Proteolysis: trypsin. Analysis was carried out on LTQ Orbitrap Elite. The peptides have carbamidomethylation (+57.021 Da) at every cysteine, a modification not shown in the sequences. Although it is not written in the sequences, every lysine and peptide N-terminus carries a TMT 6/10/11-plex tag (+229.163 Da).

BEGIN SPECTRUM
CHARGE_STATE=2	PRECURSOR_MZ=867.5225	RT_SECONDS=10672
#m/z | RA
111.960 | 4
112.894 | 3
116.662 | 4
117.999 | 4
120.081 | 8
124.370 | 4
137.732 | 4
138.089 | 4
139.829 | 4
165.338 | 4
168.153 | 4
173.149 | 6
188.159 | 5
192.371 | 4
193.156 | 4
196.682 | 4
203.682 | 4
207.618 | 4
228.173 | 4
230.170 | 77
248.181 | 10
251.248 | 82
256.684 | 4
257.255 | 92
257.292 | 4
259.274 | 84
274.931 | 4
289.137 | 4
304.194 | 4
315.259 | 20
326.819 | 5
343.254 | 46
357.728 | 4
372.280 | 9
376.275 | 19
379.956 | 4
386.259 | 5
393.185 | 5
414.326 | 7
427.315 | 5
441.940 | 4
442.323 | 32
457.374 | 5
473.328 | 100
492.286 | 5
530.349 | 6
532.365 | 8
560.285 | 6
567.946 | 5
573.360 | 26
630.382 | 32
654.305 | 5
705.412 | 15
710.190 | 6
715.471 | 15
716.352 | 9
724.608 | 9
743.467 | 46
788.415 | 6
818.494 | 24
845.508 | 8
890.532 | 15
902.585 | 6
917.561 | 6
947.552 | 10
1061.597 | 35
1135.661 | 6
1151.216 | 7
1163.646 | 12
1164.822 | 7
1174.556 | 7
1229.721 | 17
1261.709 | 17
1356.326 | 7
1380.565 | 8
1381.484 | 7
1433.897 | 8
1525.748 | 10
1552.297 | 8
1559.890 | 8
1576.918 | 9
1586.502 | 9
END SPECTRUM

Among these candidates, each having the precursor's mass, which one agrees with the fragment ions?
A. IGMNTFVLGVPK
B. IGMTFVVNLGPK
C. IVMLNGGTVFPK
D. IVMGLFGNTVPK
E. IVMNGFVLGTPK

Candidate D, IVMGLFGNTVPK. Matched b and y ions: 4 for A, 5 for B, 6 for C, 11 for D and 6 for E.

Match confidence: 99%
Fragment annotation: 473.328: y2 | 230.170: cleaved tag | 343.254: b1 | 743.467: b5 | 1061.597: b8 | 442.323: b2 | 630.382: b4 | 573.360: b3 | 315.259: a1 | 376.275: y1 | 1261.709: b10 | 890.532: b6 | 715.471: a5 | 947.552: b7 | 120.081: immonium F | 414.326: a2